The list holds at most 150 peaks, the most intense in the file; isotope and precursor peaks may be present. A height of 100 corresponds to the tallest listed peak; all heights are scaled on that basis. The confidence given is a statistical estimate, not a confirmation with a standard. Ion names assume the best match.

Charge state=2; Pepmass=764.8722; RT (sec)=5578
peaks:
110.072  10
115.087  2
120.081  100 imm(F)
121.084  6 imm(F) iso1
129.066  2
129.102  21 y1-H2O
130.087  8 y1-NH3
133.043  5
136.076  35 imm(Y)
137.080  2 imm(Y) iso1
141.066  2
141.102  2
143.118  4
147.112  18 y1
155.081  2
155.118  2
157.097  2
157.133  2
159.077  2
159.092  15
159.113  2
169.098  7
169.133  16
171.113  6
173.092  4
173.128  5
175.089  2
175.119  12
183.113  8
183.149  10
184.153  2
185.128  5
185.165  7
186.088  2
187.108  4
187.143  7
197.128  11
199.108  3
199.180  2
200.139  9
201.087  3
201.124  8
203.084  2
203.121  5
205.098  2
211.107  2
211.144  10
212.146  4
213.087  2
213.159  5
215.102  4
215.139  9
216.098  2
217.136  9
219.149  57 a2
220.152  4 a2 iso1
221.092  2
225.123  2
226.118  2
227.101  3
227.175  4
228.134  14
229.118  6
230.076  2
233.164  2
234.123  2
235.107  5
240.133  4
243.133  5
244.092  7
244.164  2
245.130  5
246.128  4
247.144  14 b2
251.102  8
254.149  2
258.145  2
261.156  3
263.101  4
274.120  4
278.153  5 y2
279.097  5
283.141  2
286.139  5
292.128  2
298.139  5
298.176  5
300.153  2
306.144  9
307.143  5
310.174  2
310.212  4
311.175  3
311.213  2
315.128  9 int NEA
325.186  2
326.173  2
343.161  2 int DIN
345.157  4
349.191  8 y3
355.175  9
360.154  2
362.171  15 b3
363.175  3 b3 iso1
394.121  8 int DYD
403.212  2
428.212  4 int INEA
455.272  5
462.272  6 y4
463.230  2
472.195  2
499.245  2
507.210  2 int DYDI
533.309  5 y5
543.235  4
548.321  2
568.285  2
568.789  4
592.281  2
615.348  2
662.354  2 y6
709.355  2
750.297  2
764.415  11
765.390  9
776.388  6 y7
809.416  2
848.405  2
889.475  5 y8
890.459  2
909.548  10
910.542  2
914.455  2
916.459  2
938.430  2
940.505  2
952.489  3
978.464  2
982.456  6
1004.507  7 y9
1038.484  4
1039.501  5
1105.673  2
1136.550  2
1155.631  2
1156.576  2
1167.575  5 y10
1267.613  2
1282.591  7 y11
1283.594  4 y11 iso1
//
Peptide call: FVDYDINEALAMK
Confidence in the match: firm, 99%
PTMs: none
Molecular formula: C69H105N15O22S
Theoretical neutral mass: 1527.7279 Da
Precursor error: +1.3 ppm
Explained intensity: 42%
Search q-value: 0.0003
Measured neutral mass: 1527.730 Da
Residues whose order the peaks leave open: F1-V2

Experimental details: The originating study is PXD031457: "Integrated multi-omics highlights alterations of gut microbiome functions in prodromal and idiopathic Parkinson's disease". Recorded for this sample: organism: human gut metagenome; material: feces. The digestion used trypsin. Instrument of acquisition: Q Exactive HF.